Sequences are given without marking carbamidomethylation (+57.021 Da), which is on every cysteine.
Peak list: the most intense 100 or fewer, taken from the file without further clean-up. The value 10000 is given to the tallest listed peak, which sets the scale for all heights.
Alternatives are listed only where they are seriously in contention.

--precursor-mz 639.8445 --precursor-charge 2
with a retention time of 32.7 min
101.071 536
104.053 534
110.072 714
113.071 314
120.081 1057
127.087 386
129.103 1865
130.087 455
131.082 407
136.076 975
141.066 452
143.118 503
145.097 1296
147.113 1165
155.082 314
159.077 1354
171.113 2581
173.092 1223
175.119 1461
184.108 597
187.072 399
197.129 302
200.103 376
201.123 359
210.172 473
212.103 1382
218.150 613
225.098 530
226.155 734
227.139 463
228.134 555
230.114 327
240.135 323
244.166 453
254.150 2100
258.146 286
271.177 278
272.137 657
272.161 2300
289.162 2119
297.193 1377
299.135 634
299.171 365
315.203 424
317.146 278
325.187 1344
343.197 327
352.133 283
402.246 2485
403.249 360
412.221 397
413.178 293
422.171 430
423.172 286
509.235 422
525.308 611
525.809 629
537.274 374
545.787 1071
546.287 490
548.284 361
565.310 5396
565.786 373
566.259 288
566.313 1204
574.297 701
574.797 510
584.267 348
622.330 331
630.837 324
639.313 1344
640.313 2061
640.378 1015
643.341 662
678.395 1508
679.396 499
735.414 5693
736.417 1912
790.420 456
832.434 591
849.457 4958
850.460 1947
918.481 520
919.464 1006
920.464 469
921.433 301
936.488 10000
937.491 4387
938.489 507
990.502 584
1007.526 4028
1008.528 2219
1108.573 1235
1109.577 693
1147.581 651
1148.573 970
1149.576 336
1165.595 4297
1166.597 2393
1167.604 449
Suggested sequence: IGTASNGLYINR
Reliability: 0.99
Not ruled out: none
Mods: none | Formula: C55H91N17O18 | Monoisotopic mass: 1277.6728 Da | Mass error: +1.3 ppm | Explained intensity: 78% | Backbone bonds with an ion: 11 of 11 | Residues the ladder does not order: none
Ion assignments:
  131.082 int GT-CO
  136.076 immonium Y
  141.066 int GT-H2O
  143.118 a2
  145.097 int TA-CO
  155.082 int TA-H2O
  159.077 int GT
  171.113 b2
  173.092 int TA
  175.119 y1
  212.103 int GTA-H2O
  228.134 int IN
  230.114 int GTA
  244.166 a3
  254.150 b3-H2O
  272.137 y2-NH3
  272.161 b3
  289.162 y2
  315.203 a4
  317.146 int GTAS
  325.187 b4-H2O
  343.197 b4
  402.246 y3
  403.249 y3 isotope
  412.221 b5-H2O
  545.787 y10-H2O^2
  546.287 y10-H2O^2 isotope
  548.284 y4-NH3
  565.310 y4
  566.313 y4 isotope
  574.297 y11-H2O^2
  574.797 y11-H2O^2 isotope
  584.267 b7-NH3
  630.837 parent-H2O^2
  678.395 y5
  679.396 y5 isotope
  735.414 y6
  736.417 y6 isotope
  832.434 y7-NH3
  849.457 y7
  850.460 y7 isotope
  918.481 y8-H2O
  919.464 y8-NH3
  920.464 y8-NH3 isotope
  936.488 y8
  937.491 y8 isotope
  938.489 y8 2nd isotope
  990.502 y9-NH3
  1007.526 y9
  1008.528 y9 isotope
  1108.573 y10
  1109.577 y10 isotope
  1147.581 y11-H2O
  1148.573 y11-NH3
  1149.576 y11-NH3 isotope
  1165.595 y11
  1166.597 y11 isotope
  1167.604 y11 2nd isotope

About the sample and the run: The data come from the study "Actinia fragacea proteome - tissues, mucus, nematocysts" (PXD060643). Material from Actinia fragacea was analysed. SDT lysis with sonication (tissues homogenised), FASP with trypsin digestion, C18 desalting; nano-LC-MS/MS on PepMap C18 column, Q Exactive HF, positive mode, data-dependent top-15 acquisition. Experimental condition: extract: SDT buffer protein extract, trypsin digest. Digestion enzyme: trypsin. MS/MS on Q Exactive HF, fragmentation by HCD.